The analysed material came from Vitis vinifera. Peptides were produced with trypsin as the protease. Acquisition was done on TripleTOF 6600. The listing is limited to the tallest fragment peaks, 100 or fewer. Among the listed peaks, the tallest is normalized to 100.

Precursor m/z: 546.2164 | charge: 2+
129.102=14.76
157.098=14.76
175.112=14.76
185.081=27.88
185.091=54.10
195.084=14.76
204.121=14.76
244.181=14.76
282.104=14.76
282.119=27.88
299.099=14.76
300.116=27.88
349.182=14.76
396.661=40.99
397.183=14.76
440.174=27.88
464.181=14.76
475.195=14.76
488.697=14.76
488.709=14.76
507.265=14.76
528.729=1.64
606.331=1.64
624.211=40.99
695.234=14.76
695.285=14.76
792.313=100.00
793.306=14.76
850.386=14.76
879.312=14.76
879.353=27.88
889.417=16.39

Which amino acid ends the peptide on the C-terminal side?
Arginine, symbol R.

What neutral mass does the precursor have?
With 1.00728 as the proton mass, (m/z − 1.00728) × 2 = 1090.418 Da.

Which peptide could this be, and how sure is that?
1) DPSPAC[Carbamidomethyl]C[Carbamidomethyl]ER | near certain, 99%

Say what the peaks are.
175.112  y_1
185.091  a_2
282.104  b_3-H2O
300.116  b_3
396.661  y_6 2+
397.183  b_4
440.174  y_7 2+
464.181  y_3
488.697  y_8 2+
624.211  y_4
695.285  y_5
792.313  y_6
793.306  y_6 M+1
879.353  y_7

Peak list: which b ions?
b3 and b4.

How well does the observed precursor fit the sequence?
The theoretical m/z is 546.2159, which gives an error of +1.0 ppm.